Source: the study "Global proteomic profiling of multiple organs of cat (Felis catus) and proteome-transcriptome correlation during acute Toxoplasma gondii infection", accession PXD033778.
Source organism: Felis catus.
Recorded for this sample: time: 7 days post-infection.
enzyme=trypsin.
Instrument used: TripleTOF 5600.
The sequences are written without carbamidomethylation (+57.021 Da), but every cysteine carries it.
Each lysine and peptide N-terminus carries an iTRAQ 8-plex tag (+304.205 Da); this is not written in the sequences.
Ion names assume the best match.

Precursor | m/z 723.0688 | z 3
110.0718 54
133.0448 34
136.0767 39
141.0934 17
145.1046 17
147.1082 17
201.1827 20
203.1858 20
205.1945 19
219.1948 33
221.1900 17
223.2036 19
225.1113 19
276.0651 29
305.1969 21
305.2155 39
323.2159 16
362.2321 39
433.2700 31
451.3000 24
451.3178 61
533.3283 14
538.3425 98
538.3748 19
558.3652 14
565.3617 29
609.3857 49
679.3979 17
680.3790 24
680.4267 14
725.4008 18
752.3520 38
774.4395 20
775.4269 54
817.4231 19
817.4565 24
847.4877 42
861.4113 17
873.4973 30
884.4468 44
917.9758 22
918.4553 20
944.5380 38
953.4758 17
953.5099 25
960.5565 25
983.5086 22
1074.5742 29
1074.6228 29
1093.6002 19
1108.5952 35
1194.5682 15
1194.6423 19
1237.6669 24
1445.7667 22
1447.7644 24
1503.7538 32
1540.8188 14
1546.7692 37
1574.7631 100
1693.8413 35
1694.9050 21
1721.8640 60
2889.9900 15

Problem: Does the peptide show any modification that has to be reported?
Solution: No.

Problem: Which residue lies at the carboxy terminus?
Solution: K = lysine.

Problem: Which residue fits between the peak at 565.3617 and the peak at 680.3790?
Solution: The gap equals 115.0173 and corresponds to aspartate (D), which has a residue mass of 115.0269.

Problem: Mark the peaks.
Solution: 110.0718 = imm H, 136.0767 = imm Y, 433.2700 = b1, 451.3178 = y1, 565.3617 = y2, 680.3790 = y3, 817.4565 = y4, 847.4877 = b5, 960.5565 = b6, 1074.6228 = b7, 1093.6002 = y6, 1237.6669 = b8, 1503.7538 = y10-17

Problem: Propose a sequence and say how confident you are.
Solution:
1. QTLEALNYLHDNK (0.99)